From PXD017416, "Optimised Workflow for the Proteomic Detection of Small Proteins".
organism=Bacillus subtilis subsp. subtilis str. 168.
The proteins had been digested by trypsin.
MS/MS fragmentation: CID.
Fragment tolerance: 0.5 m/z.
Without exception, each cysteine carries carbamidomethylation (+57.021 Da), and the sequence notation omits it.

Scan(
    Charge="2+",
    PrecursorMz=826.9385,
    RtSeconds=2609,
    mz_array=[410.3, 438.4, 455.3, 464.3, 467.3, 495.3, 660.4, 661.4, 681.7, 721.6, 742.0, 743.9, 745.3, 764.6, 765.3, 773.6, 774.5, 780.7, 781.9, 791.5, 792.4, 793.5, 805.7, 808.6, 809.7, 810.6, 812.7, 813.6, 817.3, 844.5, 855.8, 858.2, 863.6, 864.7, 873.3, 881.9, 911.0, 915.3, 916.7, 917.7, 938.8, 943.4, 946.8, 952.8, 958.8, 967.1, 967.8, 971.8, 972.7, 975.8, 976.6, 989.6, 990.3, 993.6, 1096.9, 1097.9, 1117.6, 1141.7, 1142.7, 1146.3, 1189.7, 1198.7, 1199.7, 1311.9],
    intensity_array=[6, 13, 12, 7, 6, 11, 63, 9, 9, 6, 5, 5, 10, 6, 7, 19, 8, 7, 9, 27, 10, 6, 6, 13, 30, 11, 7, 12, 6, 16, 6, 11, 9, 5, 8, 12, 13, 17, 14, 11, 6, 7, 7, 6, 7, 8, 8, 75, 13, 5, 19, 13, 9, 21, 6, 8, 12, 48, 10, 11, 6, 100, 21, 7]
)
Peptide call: GLGNIGPEAALPVMEGK
Assignment confidence: 99%
Modified residues: none
Chemical formula: C72H121N19O23S
Calculated monoisotopic mass: 1651.8603 Da
Share of listed intensity explained: 52%
Protein: Bifunctional malic/malolactic enzyme (ytsJ, O34962)
Taxon: Bacillus subtilis
Matched peaks: b5-NH3+ (438.4) | b5+ (455.3) | y4+ (464.3) | b6-NH3+ (495.3) | y6+ (660.4) | y6+ isotope (661.4) | y15++ (742.0) | y7+ (773.6) | y7+ isotope (774.5) | b9-H2O+ (791.5) | b9+ (809.7) | b9+ isotope (810.6) | y8+ (844.5) | b11-NH3+ (976.6) | b11+ (993.6) | y11+ (1141.7) | y11+ isotope (1142.7) | b13+ (1189.7) | y12+ (1198.7) | y12+ isotope (1199.7) | y13+ (1311.9)